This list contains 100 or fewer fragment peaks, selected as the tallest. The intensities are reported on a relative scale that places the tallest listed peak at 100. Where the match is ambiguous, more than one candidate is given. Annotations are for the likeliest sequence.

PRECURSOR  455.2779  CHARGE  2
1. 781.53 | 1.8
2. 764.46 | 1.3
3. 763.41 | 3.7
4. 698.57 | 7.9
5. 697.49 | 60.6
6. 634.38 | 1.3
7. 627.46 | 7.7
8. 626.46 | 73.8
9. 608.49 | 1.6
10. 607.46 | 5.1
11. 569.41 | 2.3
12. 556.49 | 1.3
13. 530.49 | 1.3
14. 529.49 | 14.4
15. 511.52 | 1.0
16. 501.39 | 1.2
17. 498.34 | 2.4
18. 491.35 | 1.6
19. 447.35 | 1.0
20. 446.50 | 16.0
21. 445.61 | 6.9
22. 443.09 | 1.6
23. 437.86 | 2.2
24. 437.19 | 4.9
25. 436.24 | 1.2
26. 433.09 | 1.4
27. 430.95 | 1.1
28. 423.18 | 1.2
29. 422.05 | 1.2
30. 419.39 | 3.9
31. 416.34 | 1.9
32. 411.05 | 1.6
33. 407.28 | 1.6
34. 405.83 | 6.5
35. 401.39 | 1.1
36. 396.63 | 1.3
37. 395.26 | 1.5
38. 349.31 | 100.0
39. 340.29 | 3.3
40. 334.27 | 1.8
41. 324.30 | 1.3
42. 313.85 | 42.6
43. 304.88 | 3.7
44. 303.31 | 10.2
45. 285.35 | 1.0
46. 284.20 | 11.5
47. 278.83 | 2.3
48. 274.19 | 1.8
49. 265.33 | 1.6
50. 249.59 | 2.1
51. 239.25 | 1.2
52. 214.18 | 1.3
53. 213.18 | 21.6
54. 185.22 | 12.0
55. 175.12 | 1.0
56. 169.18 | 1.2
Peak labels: 185.22 -> a2, 213.18 -> b2, 284.20 -> b3, 303.31 -> y2, 313.85 -> y5^2, 340.29 -> y6-18^2, 349.31 -> y6^2, 405.83 -> y7^2, 446.50 -> prec-18^2, 529.49 -> y4, 530.49 -> y4 M+1, 607.46 -> b6, 626.46 -> y5, 627.46 -> y5 M+1, 697.49 -> y6, 698.57 -> y6 M+1, 763.41 -> b7, 764.46 -> b7 M+1
Putative peptide: VIAPPERK (99%)
Mods: none
Formula: C41H72N12O11
Monoisotopic mass: 908.5444 Da
Explained intensity: 85%
Bonds covered: 6 of 7
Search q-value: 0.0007
Measured neutral mass: 908.541 Da
Stretches of unproven order: P5-E6

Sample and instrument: Sample species: Magallana gigas. Recorded for this sample: material: gill mitochondria. The peptides result from digestion with trypsin. The peptide ions were fragmented by CID. Low-resolution MS/MS; allow 0.5 m/z on fragment masses.